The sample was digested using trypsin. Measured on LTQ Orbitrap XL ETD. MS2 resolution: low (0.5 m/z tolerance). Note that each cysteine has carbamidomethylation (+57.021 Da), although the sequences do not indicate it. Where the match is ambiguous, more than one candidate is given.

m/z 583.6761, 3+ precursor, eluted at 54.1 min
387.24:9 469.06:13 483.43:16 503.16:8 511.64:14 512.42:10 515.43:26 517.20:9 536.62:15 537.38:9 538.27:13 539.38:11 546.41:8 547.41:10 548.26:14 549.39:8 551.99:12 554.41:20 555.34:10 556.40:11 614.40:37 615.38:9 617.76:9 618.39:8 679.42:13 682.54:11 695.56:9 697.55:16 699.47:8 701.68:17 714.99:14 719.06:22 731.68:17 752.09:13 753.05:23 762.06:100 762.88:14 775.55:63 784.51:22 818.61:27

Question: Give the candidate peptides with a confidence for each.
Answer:
1) AQLNRPDVAGIVQVLR [confident, 99%]

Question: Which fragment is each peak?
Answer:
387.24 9 y3
469.06 13 n/a
483.43 16 b9^2
503.16 8 n/a
511.64 14 n/a
512.42 10 n/a
515.43 26 y4
517.20 9 n/a
536.62 15 n/a
537.38 9 n/a
538.27 13 n/a
539.38 11 n/a
546.41 8 n/a
547.41 10 n/a
548.26 14 n/a
549.39 8 n/a
551.99 12 n/a
554.41 20 n/a
555.34 10 n/a
556.40 11 n/a
614.40 37 y5
615.38 9 y5 isotope
617.76 9 b12^2
618.39 8 n/a
679.42 13 n/a
682.54 11 n/a
695.56 9 n/a
697.55 16 n/a
699.47 8 n/a
701.68 17 n/a
714.99 14 n/a
719.06 22 y13^2
731.68 17 b14^2
752.09 13 n/a
753.05 23 n/a
762.06 100 n/a
762.88 14 n/a
775.55 63 y14^2
784.51 22 y7
818.61 27 n/a

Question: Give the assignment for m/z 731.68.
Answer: Assignment for m/z 731.68: b14^2, i.e. the first 14 residues (AQLNRPDVAGIVQV), charge 2+.

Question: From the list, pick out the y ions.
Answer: y3, y4, y5, y7, y13 and y14.

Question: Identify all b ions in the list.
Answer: b9, b12 and b14.

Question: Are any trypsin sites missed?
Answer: No, none.